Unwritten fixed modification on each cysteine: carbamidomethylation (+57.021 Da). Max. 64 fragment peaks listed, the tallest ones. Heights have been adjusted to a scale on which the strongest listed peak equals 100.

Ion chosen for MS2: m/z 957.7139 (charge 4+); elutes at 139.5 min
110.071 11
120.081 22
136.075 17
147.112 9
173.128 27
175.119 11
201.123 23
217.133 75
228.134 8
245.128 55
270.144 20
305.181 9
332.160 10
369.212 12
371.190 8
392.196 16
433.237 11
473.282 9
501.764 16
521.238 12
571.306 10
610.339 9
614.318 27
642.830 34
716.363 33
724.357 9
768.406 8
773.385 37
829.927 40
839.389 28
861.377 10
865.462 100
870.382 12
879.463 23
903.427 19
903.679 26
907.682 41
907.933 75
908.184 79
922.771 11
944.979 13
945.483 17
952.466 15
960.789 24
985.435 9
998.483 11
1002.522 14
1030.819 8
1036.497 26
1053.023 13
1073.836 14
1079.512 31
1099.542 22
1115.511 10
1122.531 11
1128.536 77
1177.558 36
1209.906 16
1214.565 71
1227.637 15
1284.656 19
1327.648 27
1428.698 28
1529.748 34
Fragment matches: 175.119: y1; 473.282: y4; 610.339: y5; 768.406: y7; 865.462: y8; 433.237: y8²⁺; 1002.522: y9; 501.764: y9²⁺; 1227.637: y11; 614.318: y11²⁺; 1284.656: y12; 642.830: y12²⁺; 716.363: y13²⁺; 773.385: y14²⁺; 829.927: y15²⁺; 879.463: y16²⁺; 944.979: y17²⁺; 922.771: y24³⁺; 960.789: y25³⁺; 998.483: y26³⁺; 1036.497: y27³⁺; 1079.512: y28³⁺; 1128.536: y29³⁺; 1177.558: y30³⁺; 1209.906: y31³⁺; 907.682: y31⁴⁺; 201.123: b2; 173.128: a2; 217.133: internal PF-CO; 228.134: internal NL; 245.128: internal PF; 332.160: internal SPF; 392.196: internal PFF; 521.238: internal PFFE; 110.071: immonium H; 120.081: immonium F; 907.933: y31⁴⁺ iso1; 908.184: y31⁴⁺ iso2; 945.483: y17²⁺ iso1
Putative peptide: LSPFFENLNFERDDNTMVINFGPQHPSAHGQLR
Probability correct: 0.99
Mods: none
Elemental formula: C170H251N49O51S
Calculated mass: 3826.8274 Da
Precursor error: -0.2 ppm
Cleavages seen: 21 of 32
Precursor neutral mass: 3826.826 Da
Order not fixed by the main ion series: L1-S2, F10-T16, P23-Q24, S27-A28, G30-L32

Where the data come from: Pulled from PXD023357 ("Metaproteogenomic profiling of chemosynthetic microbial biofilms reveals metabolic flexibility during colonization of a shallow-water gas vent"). Conditions of this sample: organism: microbial mat metagenome (Epsilon- and Gammaproteobacteria); material: filamentous microbial biofilm; setting: shallow-water marine gas vent, about 3 m depth; extract: total protein, Laemmli buffer and urea, in-gel trypsin digest; method: label-free nanoLC-MS/MS, C18, Q Exactive HF, data-dependent acquisition. The protein sample was treated with trypsin for digestion.